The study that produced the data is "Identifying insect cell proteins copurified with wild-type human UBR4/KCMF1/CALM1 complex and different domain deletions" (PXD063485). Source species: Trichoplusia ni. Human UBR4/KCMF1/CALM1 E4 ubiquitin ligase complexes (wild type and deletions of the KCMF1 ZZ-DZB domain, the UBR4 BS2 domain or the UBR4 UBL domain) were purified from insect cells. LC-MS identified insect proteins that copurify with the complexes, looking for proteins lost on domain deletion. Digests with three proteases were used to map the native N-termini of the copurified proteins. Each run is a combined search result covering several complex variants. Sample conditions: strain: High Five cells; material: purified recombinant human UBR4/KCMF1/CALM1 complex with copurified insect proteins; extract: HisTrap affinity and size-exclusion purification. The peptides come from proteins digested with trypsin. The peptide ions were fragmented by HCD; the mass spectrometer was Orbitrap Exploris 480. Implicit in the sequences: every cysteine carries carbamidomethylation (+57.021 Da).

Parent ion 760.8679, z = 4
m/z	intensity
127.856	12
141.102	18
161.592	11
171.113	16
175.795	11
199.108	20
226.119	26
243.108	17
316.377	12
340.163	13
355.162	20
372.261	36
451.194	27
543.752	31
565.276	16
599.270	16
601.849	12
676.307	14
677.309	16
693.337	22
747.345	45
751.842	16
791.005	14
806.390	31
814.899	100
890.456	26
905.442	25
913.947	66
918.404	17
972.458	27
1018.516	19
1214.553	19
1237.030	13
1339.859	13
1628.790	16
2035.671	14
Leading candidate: APQPHTDPQNQPTPEQQQQSSESQPKK
Estimated confidence: probable, 90%
Alternative assignments: n/a
Calculated monoisotopic mass: 3039.4282 Da
Mass error: +4.7 ppm
Share of listed intensity explained: 81%
Backbone bonds with an ion: 8 of 26
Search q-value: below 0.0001
Protein match: La-related protein 1-like (LOC113508673, A0A7E5X2W4)
Taxon: Trichoplusia ni
Peaks accounted for: a2 (141.102), int PT-CO (171.113), int PT (199.108), int PQ (226.119), int QN (243.108), int PQN (340.163), int PEQ (355.162), y3 (372.261), int PHTD (451.194), b10^2 (543.752), y10-NH3^2 (565.276), b11-NH3^2 (599.270), int PQPHTD (676.307), y12-NH3^2 (693.337), b7 (747.345), y14-NH3^2 (806.390), y14^2 (814.899), y8 (890.456), y16-NH3^2 (905.442), y16^2 (913.947), b9 (972.458), y9 (1018.516), b11 (1214.553), y14 (1628.790)